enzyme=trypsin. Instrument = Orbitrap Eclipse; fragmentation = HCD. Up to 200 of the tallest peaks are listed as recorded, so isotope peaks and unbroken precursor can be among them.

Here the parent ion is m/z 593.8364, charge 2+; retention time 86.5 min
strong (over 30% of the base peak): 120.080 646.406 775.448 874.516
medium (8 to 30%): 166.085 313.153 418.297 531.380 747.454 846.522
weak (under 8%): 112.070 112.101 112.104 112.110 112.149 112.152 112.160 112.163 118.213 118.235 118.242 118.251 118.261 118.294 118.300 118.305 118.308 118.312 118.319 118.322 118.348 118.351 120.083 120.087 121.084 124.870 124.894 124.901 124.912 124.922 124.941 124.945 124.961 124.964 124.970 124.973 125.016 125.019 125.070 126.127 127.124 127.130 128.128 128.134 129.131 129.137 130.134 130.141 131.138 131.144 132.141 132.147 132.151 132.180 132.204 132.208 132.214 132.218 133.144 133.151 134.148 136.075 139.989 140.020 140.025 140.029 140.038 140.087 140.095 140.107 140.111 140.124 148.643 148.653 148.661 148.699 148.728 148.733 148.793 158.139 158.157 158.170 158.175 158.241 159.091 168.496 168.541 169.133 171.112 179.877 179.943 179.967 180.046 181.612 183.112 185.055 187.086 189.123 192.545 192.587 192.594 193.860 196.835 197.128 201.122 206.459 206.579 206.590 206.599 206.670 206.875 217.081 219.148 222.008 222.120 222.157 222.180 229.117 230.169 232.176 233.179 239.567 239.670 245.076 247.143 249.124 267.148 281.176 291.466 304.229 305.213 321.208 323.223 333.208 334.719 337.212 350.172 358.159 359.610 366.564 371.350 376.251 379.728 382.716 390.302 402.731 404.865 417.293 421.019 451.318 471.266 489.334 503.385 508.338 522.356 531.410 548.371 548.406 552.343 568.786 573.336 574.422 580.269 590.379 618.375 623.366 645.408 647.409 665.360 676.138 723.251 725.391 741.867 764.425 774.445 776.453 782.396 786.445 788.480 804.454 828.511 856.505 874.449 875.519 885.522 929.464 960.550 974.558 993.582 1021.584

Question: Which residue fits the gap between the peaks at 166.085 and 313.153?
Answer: Difference 147.068, in line with phenylalanine (F) (residue mass 147.068).

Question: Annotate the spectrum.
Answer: {"166.085": "y1 +F", "313.153": "y2 +F", "418.297": "b1 +[TMTpro]-L", "531.380": "b2 +L", "646.406": "b3 +D", "775.448": "b4 +E", "874.516": "b5 +V", "1021.584": "b6 +F", "856.505": "b5-H2O", "390.302": "a1", "503.385": "a2", "747.454": "a4", "846.522": "a5", "201.122": "int LD-CO", "217.081": "int DE-CO", "219.148": "int VF-CO", "229.117": "int LD", "245.076": "int DE", "247.143": "int VF", "358.159": "int LDE", "120.080": "F immonium", "305.213": "intact tag", "126.127": "reporter ion", "127.124": "reporter ion", "127.130": "reporter ion", "128.128": "reporter ion", "128.134": "reporter ion", "129.131": "reporter ion", "129.137": "reporter ion", "130.134": "reporter ion", "130.141": "reporter ion", "131.138": "reporter ion", "131.144": "reporter ion", "132.141": "reporter ion", "132.147": "reporter ion", "132.151": "reporter ion", "133.144": "reporter ion", "133.151": "reporter ion", "134.148": "reporter ion", "121.084": "F immonium M+1", "647.409": "b3 M+1", "776.453": "b4 M+1", "875.519": "b5 M+1"}

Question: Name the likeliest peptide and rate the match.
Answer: [TMTpro]-LLDEVFF
Match probability: 99%

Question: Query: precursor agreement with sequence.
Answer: Compared with the calculated m/z (593.8376), the error amounts to -2.0 ppm.